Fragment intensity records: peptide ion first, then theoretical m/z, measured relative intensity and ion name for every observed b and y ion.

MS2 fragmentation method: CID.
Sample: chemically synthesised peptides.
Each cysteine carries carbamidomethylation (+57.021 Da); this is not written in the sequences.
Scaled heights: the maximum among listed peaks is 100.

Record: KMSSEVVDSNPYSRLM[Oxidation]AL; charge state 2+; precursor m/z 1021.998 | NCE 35
563.249, 3% [b(5)]
619.360, 9% [y(5)]
662.318, 22% [b(6)]
691.343, 3% [y(12)++]
706.392, 9% [y(6)]
761.386, 25% [b(7)]
790.872, 12% [b(14)++]
805.398, 3% [y(14)++]
847.414, 22% [b(15)++]
848.914, 3% [y(15)++]
869.455, 9% [y(7)]
876.413, 84% [b(8)]
892.430, 16% [y(16)++]
920.932, 44% [b(16)++]
956.451, 100% [b(17)++]
957.950, 22% [y(17)++]
963.445, 12% [b(9)]
966.508, 56% [y(8)]
1077.488, 28% [b(10)]
1080.551, 25% [y(9)]
1167.583, 78% [y(10)]
1282.610, 44% [y(11)]
1337.604, 9% [b(12)]
1381.678, 34% [y(12)]
1424.636, 6% [b(13)]
1480.746, 16% [y(13)]
1580.737, 6% [b(14)]
1693.821, 6% [b(15)]
1783.853, 9% [y(16)]

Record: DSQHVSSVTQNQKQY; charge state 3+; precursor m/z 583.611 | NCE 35
182.081, 12% [y(1)]
310.140, 6% [y(2)]
340.672, 1% [y(5)++]
371.162, 1% [b(7)++]
404.701, 6% [y(6)++]
438.235, 12% [y(3)]
455.225, 15% [y(7)++]
471.220, 19% [b(9)++]
535.249, 10% [b(10)++]
566.293, 15% [y(4)]
567.252, 6% [b(5)]
592.271, 6% [b(11)++]
654.284, 4% [b(6)]
656.300, 12% [b(12)++]
680.336, 15% [y(5)]
720.347, 27% [b(13)++]
741.316, 4% [b(7)]
784.377, 100% [b(14)++]
808.395, 6% [y(6)]
840.385, 19% [b(8)]
909.442, 6% [y(7)]
941.432, 4% [b(9)]
1069.491, 3% [b(10)]

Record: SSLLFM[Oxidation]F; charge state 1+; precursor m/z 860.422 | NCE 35
313.122, 7% [y(2)]
401.239, 3% [b(4)]
460.190, 22% [y(3)]
548.308, 20% [b(5)]
573.274, 10% [y(4)]
686.358, 13% [y(5)]
695.343, 100% [b(6)]

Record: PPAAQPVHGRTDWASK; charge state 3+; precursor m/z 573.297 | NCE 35
195.113, 2% [b(2)]
234.145, 4% [y(2)]
266.150, 1% [b(3)]
305.182, 2% [y(3)]
337.187, 2% [b(4)]
399.716, 2% [b(8)++]
460.733, 2% [y(8)++]
465.246, 15% [b(5)]
491.261, 29% [y(4)]
506.278, 7% [b(10)++]
529.262, 5% [y(9)++]
556.802, 2% [b(11)++]
562.298, 5% [b(6)]
606.288, 2% [y(5)]
614.315, 56% [b(12)++]
627.323, 21% [y(11)++]
661.367, 2% [b(7)]
691.352, 17% [y(12)++]
707.336, 6% [y(6)]
726.871, 12% [y(13)++]
742.873, 25% [b(14)++]
762.389, 36% [y(14)++]
786.389, 14% [b(15)++]
798.426, 1% [b(8)]
810.916, 100% [y(15)++]
920.458, 2% [y(8)]
1057.517, 1% [y(9)]

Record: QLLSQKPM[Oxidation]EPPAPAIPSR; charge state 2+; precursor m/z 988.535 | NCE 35
355.234, 4% [b(3)]
359.204, 16% [y(3)]
442.266, 4% [b(4)]
472.288, 4% [y(4)]
570.325, 5% [b(5)]
639.829, 4% [y(12)++]
640.378, 34% [y(6)]
698.420, 5% [b(6)]
703.877, 6% [y(13)++]
711.415, 3% [y(7)]
717.376, 5% [b(13)++]
767.906, 4% [y(14)++]
808.468, 4% [y(8)]
811.422, 14% [y(15)++]
867.964, 8% [y(16)++]
901.479, 1% [b(17)++]
905.520, 95% [y(9)]
924.506, 16% [y(17)++]
942.508, 4% [b(8)]
1034.563, 6% [y(10)]
1071.550, 16% [b(9)]
1181.598, 1% [y(11)]
1278.651, 100% [y(12)]
1336.693, 8% [b(12)]
1406.746, 9% [y(13)]
1617.867, 9% [b(15)]
1621.837, 4% [y(15)]

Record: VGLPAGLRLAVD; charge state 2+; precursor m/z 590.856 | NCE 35
233.113, 5% [y(2)]
270.181, 5% [b(3)]
382.742, 1% [b(8)++]
417.234, 2% [y(4)]
438.271, 3% [b(5)]
439.285, 4% [b(9)++]
456.269, 100% [y(9)++]
474.803, 19% [b(10)++]
495.293, 4% [b(6)]
512.811, 19% [y(10)++]
524.337, 54% [b(11)++]
541.322, 2% [y(11)++]
573.336, 14% [y(5)]
608.377, 3% [b(7)]
686.420, 3% [y(6)]
743.441, 12% [y(7)]
764.478, 6% [b(8)]
814.478, 4% [y(8)]
877.562, 4% [b(9)]
911.531, 42% [y(9)]
948.599, 20% [b(10)]
1047.667, 1% [b(11)]